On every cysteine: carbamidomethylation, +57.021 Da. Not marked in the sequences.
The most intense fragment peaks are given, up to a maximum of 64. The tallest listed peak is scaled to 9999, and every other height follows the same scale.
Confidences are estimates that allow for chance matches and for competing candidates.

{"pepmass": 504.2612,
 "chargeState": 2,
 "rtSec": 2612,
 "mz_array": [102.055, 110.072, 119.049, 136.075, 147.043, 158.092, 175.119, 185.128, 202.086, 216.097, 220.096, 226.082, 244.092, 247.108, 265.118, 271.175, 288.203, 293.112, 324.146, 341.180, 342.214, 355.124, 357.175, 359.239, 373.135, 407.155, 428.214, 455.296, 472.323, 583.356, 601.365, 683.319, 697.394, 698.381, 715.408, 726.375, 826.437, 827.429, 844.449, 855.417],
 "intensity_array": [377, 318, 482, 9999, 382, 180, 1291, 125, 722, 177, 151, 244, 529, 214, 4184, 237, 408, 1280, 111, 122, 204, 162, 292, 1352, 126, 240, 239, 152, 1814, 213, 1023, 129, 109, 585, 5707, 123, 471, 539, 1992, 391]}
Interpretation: YENELALR
Probability: 99%
Other candidates: none close
Molecular formula: C44H70N12O15
Precursor mass error: -0.5 ppm
Matched intensity: 92%
Bonds covered: 7 of 7
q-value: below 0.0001
Residues whose order the peaks leave open: none
Fragment ions: imm. E (102.06); imm. Y (136.08); y1-NH3+ (158.09); y1+ (175.12); internal-LA (185.13); internal-EN-CO (216.10); internal-EN-H2O (226.08); internal-EN (244.09); a2+ (265.12); y2-NH3+ (271.18); y2+ (288.20); b2+ (293.11); y3-NH3+ (342.21); internal-ENE-H2O (355.12); internal-NEL (357.18); y3+ (359.24); internal-ENE (373.14); b3+ (407.16); internal-NELA (428.21); y4-NH3+ (455.30); y4+ (472.32); y5-H2O+ (583.36); y5+ (601.37); y6-H2O+ (697.39); y6-NH3+ (698.38); y6+ (715.41); y7-H2O+ (826.44); y7-NH3+ (827.43); y7+ (844.45)

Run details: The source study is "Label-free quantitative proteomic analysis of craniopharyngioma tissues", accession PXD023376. The sample derives from Homo sapiens. Sample conditions: material: tumor tissue; clinical group: papillary craniopharyngioma. Proteins were subjected to digestion with trypsin. Measured on Q Exactive Plus (HCD).